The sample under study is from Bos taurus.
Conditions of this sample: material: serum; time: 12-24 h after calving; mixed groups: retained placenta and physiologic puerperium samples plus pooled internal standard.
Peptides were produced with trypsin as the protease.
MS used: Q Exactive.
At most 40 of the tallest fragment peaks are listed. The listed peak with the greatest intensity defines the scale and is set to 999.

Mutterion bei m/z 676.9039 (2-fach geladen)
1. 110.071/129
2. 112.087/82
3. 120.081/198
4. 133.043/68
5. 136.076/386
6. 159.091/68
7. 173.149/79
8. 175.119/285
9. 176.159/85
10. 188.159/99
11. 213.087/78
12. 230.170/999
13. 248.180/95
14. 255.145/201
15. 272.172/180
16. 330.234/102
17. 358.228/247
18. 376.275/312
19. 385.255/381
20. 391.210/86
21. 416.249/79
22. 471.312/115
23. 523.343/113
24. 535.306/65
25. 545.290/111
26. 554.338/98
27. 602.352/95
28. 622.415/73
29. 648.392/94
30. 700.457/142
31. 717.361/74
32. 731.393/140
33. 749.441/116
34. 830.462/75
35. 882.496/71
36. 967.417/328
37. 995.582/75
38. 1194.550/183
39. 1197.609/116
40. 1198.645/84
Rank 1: (+229.16)-QLMEVFK(+229.16), almost certain, 99%
PTMs: a TMT 6/10/11-plex tag on the N-terminus and a TMT 6/10/11-plex tag on K7; Intensity explained: 41%; Bond coverage: 6 of 6; Species: Bos taurus; Observed mass: 1351.793 Da
Assignments: 376.275 is y1, 523.343 is y2, 622.415 is y3, 882.496 is y5, 995.582 is y6, 358.228 is b1, 471.312 is b2, 602.352 is b3, 731.393 is b4, 830.462 is b5, 330.234 is a1, 120.081 is imm. F, 230.170 is whole tag